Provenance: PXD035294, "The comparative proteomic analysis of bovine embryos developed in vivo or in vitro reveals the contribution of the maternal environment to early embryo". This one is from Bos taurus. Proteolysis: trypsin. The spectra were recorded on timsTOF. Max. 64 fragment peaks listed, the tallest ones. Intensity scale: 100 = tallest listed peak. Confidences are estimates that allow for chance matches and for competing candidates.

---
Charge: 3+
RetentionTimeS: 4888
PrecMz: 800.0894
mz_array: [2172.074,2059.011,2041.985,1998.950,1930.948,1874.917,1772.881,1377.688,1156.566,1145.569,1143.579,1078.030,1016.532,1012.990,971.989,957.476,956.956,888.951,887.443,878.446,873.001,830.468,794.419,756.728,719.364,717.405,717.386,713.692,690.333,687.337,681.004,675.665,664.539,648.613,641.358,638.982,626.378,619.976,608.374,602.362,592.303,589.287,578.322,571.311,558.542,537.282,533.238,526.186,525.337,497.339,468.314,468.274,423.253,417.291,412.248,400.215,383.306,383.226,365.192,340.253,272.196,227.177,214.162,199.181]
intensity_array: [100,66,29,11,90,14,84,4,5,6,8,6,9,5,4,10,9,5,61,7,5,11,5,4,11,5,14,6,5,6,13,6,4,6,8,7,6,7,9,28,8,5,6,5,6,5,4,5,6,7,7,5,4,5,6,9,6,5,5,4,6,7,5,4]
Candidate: ILLQGTPVAQMTEDAIDGERLK
Assignment confidence: very high, 99%
Cleavages seen: 11 of 21
Source protein: Complement C3 (C3, Q2UVX4)
Residues: 979-1000
Precursor neutral mass: 2397.246 Da
Order not shown by the fragments: P7-Q10, M11-T12, D14-A15, G18-K22
Marked peaks: a2 at 199.181; b2 at 227.177; b3 at 340.253; LQGT internal at 400.215; b4 at 468.314; a5 at 497.339; b5 at 525.337; y5 at 602.362; b6-H2O at 608.374; b6 at 626.378; y6 at 717.386; precursor-NH3 3+ at 794.419; y7 at 830.468; y16-NH3 2+ at 878.446; y18-H2O 2+ at 956.956; y18-NH3 2+ at 957.476; y9 at 1016.532; y20-NH3 2+ at 1078.030; y10 at 1145.569; y12 at 1377.688; y16 at 1772.881; y18 at 1930.948; y19-NH3 at 2041.985; y19 at 2059.011; y20 at 2172.074